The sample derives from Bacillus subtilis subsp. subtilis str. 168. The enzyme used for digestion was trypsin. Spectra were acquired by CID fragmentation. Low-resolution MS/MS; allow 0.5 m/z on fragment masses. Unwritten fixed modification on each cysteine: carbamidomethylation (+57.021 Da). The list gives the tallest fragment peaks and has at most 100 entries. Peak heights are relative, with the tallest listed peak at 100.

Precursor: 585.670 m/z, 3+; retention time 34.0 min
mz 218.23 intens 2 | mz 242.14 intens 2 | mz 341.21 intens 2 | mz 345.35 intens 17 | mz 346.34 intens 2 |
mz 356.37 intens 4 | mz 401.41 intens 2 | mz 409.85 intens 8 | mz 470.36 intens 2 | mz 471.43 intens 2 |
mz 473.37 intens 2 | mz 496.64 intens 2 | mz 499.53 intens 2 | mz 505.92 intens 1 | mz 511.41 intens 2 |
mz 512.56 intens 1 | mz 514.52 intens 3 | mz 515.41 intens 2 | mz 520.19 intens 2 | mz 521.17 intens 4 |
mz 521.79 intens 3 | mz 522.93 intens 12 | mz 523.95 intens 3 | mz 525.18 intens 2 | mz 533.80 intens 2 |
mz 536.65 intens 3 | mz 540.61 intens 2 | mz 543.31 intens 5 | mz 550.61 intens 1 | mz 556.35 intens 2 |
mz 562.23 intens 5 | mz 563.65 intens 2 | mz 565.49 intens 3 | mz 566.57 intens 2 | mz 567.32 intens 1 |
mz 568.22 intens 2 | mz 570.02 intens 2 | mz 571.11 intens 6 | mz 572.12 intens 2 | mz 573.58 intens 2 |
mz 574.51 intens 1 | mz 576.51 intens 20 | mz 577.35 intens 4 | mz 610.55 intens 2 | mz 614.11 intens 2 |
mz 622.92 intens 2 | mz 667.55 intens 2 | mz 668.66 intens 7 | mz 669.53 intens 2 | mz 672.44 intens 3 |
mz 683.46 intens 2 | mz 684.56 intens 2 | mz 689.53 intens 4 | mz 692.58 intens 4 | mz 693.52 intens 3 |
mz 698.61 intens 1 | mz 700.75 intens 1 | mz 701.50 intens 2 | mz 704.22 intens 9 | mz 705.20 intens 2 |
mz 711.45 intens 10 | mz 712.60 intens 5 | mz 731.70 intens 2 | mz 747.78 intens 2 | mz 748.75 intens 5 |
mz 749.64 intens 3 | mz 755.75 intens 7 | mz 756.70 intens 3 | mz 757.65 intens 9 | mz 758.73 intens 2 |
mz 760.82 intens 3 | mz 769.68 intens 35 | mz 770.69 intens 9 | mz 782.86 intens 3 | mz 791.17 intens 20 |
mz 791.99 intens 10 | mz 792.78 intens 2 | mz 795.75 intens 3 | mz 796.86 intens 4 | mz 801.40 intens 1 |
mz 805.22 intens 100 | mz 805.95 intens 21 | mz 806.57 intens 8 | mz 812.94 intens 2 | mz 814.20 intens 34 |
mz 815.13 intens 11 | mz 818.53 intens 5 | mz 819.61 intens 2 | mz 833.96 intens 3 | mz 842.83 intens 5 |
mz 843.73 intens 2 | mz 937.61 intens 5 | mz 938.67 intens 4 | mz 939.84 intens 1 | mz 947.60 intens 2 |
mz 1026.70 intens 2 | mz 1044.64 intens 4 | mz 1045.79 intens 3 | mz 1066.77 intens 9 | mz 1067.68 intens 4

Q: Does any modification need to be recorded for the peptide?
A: Negative.

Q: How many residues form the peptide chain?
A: Residues: 16.

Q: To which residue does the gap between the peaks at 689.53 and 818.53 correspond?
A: The distance between the peaks is 129.00, which fits the residue mass of glutamate (E), 129.04.

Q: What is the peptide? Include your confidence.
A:
#1 AGLIRVTPEELRAMAK	0.99

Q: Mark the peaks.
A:
| m/z | ion |
|---|---|
| 576.51 | y5 |
| 689.53 | y6 |
| 345.35 | y6 2+ |
| 818.53 | y7 |
| 1044.64 | y9 |
| 522.93 | y9 2+ |
| 573.58 | y10 2+ |
| 622.92 | y11 2+ |
| 757.65 | y13 2+ |
| 814.20 | y14 2+ |
| 511.41 | b5 |
| 711.45 | b7 |
| 937.61 | b9 |
| 1066.77 | b10 |
| 668.66 | b12 2+ |
| 704.22 | b13 2+ |
| 769.68 | b14 2+ |
| 805.22 | b15 2+ |
| 577.35 | y5 iso1 |
| 712.60 | b7 iso1 |
| 819.61 | y7 iso1 |
| 938.67 | b9 iso1 |
| 1045.79 | y9 iso1 |
| 1067.68 | b10 iso1 |

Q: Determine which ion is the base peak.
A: The ion b15 2+ gives the peak at m/z 805.22; it corresponds to the first 15 residues (AGLIRVTPEELRAMA), charge 2+.

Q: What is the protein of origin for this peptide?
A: Protein YukE (yukE, C0SP85), residues 2 to 17.

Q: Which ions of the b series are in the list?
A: b5, b7, b9, b10, b12, b13, b14 and b15.

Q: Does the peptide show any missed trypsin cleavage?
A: No cut occurred after R5 and R12, so the count is 2.